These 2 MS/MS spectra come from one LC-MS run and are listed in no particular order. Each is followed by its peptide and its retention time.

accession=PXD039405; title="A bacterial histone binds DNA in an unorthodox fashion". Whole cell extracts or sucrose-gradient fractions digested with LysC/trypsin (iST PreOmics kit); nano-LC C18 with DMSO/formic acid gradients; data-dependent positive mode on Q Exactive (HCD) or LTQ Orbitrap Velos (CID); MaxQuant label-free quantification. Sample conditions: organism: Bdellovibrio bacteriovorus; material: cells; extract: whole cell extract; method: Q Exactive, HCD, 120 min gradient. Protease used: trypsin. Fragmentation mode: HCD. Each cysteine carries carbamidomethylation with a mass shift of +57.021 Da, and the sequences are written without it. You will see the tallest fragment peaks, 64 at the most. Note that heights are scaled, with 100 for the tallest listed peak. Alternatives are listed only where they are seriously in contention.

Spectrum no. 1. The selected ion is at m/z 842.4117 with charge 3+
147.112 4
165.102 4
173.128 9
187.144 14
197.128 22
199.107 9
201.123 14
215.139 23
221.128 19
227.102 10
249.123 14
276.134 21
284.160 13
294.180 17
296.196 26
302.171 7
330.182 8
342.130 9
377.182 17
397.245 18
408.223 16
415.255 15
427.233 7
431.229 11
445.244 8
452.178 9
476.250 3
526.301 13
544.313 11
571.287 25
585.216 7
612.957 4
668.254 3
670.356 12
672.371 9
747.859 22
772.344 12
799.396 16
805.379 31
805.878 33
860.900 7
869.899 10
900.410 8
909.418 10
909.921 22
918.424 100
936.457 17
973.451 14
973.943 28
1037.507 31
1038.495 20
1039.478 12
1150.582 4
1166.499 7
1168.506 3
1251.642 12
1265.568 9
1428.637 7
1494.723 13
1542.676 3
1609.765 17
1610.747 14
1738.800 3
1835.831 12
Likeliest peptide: LTVTFQPEN(+0.98)GGETITHEVYNFK
Estimated probability: 99%
Ions assigned: y1 at 147.11, y2 at 294.18, y3 at 408.22, y4 at 571.29, y5 at 670.36, y6 at 799.40, y7 at 936.46, y8 at 1037.51, y9 at 1150.58, y10 at 1251.64, y13 at 1494.72, y13²⁺ at 747.86, y14 at 1609.77, y14²⁺ at 805.38, y15 at 1738.80, y15²⁺ at 869.90, y16 at 1835.83, y16²⁺ at 918.42, b2 at 215.14, b4 at 415.26, y15-H2O²⁺ at 860.90, y16-H2O²⁺ at 909.42, y16-NH3²⁺ at 909.92, y17-H2O²⁺ at 973.45, y17-NH3²⁺ at 973.94, b2-H2O at 197.13, b3-H2O at 296.20, b4-H2O at 397.25, b5-H2O at 544.31, b6-H2O at 672.37, a2 at 187.14, TV-CO internal at 173.13, PE-CO internal at 199.11, TV internal at 201.12, TF-CO internal at 221.13, PE internal at 227.10, TF internal at 249.12, FQ internal at 276.13, TVT-H2O internal at 284.16, TVT internal at 302.17, PEN(+0.98) internal at 342.13, TFQ internal at 377.18, VTFQ internal at 476.25, PEN(+0.98)GGE internal at 585.22, y14²⁺ M+1 at 805.88
Retention time: 120.7 min

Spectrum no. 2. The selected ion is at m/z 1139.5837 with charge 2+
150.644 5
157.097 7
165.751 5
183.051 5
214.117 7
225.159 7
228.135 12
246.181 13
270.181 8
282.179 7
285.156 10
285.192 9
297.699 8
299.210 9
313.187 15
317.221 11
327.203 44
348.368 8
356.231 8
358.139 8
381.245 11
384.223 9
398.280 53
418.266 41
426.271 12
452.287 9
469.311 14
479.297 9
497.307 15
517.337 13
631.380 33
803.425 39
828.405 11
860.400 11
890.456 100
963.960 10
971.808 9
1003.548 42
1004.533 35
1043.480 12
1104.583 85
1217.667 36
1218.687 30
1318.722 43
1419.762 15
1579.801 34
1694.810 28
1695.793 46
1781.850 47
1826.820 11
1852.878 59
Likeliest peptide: LGVGVASDCTTLTISGDNVTAVK
Estimated probability: 99%
Ions assigned: y2 at 246.18, y3 at 317.22, y4 at 418.27, y5 at 517.34, y6 at 631.38, y8 at 803.43, y9 at 890.46, y10 at 1003.55, y11 at 1104.58, y12 at 1217.67, y13 at 1318.72, y14 at 1419.76, y15 at 1579.80, y16 at 1694.81, y17 at 1781.85, y18 at 1852.88, b3 at 270.18, b4 at 327.20, b5 at 426.27, b6 at 497.31, y3-H2O at 299.21, b6-H2O at 479.30, b11-H2O at 1043.48, a6 at 469.31, GV internal at 157.10, NV internal at 214.12, GVA internal at 228.14, GVGV internal at 313.19
Retention time: 113.6 min